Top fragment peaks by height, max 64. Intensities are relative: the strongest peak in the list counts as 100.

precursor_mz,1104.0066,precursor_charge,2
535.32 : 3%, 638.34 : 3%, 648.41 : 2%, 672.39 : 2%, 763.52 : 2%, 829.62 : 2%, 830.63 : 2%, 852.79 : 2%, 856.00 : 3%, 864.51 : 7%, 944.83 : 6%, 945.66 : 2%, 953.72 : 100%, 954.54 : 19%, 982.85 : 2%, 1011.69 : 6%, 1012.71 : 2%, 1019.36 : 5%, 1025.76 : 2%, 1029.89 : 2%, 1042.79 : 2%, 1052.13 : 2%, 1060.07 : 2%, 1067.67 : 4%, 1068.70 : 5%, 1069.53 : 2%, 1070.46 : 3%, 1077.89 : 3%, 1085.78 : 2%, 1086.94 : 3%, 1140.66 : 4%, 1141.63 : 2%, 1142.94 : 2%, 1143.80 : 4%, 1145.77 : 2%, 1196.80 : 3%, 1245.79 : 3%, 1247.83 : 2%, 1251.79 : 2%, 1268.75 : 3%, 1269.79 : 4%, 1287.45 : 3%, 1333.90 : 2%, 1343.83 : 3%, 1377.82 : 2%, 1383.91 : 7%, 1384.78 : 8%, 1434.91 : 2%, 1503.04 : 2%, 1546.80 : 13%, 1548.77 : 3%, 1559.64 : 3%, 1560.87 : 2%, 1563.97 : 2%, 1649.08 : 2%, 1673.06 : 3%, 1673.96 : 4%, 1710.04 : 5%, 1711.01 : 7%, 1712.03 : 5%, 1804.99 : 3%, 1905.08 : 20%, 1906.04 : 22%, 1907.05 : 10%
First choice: [Carbamidomethyl]-IMPVYYDQEFTDLMQEK (confidence 80%)
Peak annotations:
m/z 535.32: y4
m/z 648.41: y5
m/z 763.52: y6
m/z 864.51: y7
m/z 953.72: y15^2
m/z 1011.69: y8
m/z 1012.71: y8 13C
m/z 1019.36: y16^2
m/z 1067.67: b8
m/z 1140.66: y9
m/z 1141.63: y9 13C
m/z 1196.80: b9
m/z 1268.75: y10
m/z 1343.83: b10
m/z 1383.91: y11
m/z 1546.80: y12
m/z 1673.06: b13
m/z 1673.96: b13 13C
m/z 1710.04: y13
m/z 1711.01: y13 13C
m/z 1906.04: y15
m/z 1907.05: y15 13C

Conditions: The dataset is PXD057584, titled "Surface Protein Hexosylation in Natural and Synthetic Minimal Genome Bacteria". The study's record names Mycoplasmoides genitalium G37 and Mycoplasma mycoides subsp. capri str. GM12. Experimental condition: strain: JCVI-Syn3A; material: membrane-enriched cell fraction; genotype: synthetic minimal genome; medium: SP4 medium with 3 mg/mL maltose; time: stationary phase; extract: trypsin/Lys-C digest, C18 cleanup. Digestion enzyme: trypsin. The instrument used was LTQ Orbitrap Velos Pro. MS2 resolution: low (0.5 m/z tolerance).